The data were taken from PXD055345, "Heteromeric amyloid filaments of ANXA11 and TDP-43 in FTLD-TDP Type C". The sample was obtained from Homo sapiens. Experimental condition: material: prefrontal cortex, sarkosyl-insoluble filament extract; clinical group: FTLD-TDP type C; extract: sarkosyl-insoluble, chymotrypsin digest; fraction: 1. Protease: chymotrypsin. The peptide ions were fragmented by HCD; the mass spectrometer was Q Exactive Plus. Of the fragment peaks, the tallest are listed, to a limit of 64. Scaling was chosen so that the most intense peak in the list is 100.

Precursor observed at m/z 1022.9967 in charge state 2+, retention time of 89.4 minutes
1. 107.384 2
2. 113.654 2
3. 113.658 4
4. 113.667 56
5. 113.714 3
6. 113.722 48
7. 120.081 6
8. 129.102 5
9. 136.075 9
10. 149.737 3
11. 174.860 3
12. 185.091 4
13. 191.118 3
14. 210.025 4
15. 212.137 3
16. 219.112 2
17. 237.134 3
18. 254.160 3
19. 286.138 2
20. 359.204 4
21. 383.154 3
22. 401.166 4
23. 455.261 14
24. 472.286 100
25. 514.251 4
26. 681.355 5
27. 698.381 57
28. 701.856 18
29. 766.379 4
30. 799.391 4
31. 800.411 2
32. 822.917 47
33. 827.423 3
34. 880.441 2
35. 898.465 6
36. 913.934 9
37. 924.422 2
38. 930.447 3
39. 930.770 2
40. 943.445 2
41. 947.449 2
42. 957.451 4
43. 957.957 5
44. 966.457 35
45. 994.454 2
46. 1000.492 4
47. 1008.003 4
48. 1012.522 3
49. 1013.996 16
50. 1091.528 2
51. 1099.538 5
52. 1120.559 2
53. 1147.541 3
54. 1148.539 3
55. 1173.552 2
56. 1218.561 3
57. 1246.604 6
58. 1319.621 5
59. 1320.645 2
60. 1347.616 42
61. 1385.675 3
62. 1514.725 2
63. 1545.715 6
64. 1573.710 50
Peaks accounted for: y4 (472.29); y6 (698.38); y7 (827.42); y8 (898.47); y10 (1099.54); y11 (1246.60); y12 2+ (701.86); y13 2+ (766.38); y14 2+ (822.92); y15 2+ (880.44); b2 (185.09); b3 (286.14); b4 (401.17); b5 (514.25); b7 (799.39); b10 (1147.54); b11 (1218.56); b12 (1347.62); b14 (1573.71); b16 2+ (913.93); b17 2+ (957.45); y4-NH3 (455.26); y6-NH3 (681.36); y12-NH3 (1385.68); y13-NH3 (1514.73); y17-NH3 2+ (957.96); b4-H2O (383.15); a12 (1319.62); a14 (1545.72); precursor-H2O 2+ (1014.00); PR internal (254.16); imm F (120.08); b10 M+1 (1148.54)
Top hit: [Acetyl]-AATDLERFSNAEPEPRSL
P(correct): 99%
PTMs: acetylation on the N-terminus | Chemical formula: C87H137N25O32 | Calculated monoisotopic mass: 2043.9861 Da | Precursor error: -3.6 ppm | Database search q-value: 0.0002 | From protein: Septin-8 (SEPTIN8, Q92599) | Position in protein: 2-19 | Protein's organism: Homo sapiens | Neutral mass: 2043.979 Da